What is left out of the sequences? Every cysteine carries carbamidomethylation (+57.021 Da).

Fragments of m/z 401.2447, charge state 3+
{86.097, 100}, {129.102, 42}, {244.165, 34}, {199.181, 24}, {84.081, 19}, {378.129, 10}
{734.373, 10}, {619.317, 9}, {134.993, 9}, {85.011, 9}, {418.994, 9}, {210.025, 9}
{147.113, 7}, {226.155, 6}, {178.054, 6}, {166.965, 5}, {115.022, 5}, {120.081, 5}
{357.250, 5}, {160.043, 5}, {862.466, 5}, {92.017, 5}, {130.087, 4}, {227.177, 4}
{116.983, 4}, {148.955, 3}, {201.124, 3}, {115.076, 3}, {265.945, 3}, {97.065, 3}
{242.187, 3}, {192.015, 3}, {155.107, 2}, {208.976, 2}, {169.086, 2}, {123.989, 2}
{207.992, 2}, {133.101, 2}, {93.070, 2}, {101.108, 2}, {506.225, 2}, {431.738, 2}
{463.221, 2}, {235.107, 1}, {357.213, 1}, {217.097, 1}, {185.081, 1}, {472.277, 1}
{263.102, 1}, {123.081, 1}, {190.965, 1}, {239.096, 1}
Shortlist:
1. IIIKN[Deamidated]FDIPK: high
PTMs: deamidation on N5
Mass error: +0.4 ppm
Bond coverage: 7 of 9
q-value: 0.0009
Source protein: Prolactin-inducible protein (PIP, P12273)
Position in protein: 35-44
Measured neutral mass: 1200.712 Da
Peak annotations: 84.081: immonium K-NH3, 86.097: immonium L/I, 101.108: immonium K, 120.081: immonium F, 129.102: y1-H2O, 130.087: y1-NH3, 147.113: y1, 199.181: a2, 226.155: y2-H2O, 227.177: b2, 235.107: internal N[Deamidated]F-CO, 242.187: internal IK, 244.165: y2, 263.102: internal N[Deamidated]F, 357.213: b6-NH3(2+), 357.250: y3, 378.129: internal N[Deamidated]FD, 431.738: y7(2+), 472.277: y4, 506.225: internal KN[Deamidated]FD, 734.373: y6, 862.466: y7

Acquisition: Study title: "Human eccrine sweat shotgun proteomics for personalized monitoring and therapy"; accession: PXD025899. The specimen is from Homo sapiens. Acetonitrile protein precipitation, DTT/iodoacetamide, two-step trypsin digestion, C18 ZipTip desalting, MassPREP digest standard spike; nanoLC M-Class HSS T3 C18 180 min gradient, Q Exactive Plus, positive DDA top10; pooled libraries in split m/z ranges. Sample conditions: material: eccrine sweat; clinical group: healthy. Digestion was done with trypsin. Tandem mass spectra were obtained on Q Exactive Plus. The software merged each recognised isotope cluster into one peak at charge 1.